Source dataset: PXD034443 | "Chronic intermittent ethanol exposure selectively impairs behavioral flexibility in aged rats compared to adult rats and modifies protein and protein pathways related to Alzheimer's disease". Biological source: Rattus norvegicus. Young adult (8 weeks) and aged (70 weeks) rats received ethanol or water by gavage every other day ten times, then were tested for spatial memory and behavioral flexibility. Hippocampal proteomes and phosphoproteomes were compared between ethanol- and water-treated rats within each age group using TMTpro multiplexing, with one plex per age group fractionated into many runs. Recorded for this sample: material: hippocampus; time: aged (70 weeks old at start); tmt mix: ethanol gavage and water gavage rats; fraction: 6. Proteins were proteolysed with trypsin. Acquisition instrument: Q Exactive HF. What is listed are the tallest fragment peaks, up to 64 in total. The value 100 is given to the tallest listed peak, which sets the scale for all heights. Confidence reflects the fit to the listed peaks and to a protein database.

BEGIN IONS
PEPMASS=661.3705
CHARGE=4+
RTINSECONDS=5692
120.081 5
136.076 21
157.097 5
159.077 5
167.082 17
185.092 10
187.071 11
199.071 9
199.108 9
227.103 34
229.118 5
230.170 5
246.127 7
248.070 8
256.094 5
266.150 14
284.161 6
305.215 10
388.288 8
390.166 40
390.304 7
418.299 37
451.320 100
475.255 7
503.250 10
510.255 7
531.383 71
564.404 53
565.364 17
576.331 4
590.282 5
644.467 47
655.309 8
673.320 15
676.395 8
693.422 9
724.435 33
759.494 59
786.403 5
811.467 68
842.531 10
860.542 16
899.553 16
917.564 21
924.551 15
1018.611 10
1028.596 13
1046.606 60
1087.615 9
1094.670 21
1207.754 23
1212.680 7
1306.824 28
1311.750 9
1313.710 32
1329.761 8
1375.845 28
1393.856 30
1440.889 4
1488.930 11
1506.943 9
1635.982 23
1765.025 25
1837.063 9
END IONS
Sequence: [TMTpro]-ILIDTGEPSVPEYISC[Carbamidomethyl]LK[TMTpro]
ID confidence: 0.99
Theoretical neutral mass: 2641.4534 Da
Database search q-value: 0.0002
Protein match: Endoribonuclease LACTB2 (Lactb2, Q561R9)
Protein's organism: Rattus norvegicus
Neutral mass: 2641.453 Da
Order not shown by the fragments: P8-V10, P11-E12
Peak identities:
  136.076 imm Y
  157.097 int(PS-28)
  159.077 int(TG)
  167.082 int(PS-18)
  185.092 int(PS)
  187.071 int(GE)
  199.108 int(EP-28)
  227.103 int(EP)
  229.118 int(ID)
  248.070 int(SC[Carbamidomethyl])
  266.150 int(PSV-18)
  284.161 int(PSV)
  305.215 whole tag
  390.166 int(PEY)
  390.304 a1
  418.299 b1
  451.320 y1
  503.250 int(PEYI)
  510.255 int(PSVPE)
  531.383 b2
  564.404 y2
  590.282 int(PEYIS)
  644.467 b3
  673.320 int(PSVPEY)
  724.435 y3
  759.494 b4
  811.467 y4
  842.531 b5-18
  860.542 b5
  899.553 b6-18
  917.564 b6
  924.551 y5
  1018.611 a7
  1028.596 b7-18
  1046.606 b7
  1087.615 y6
  1212.680 b9-18
  1311.750 b10-18
  1313.710 y8
  1329.761 b10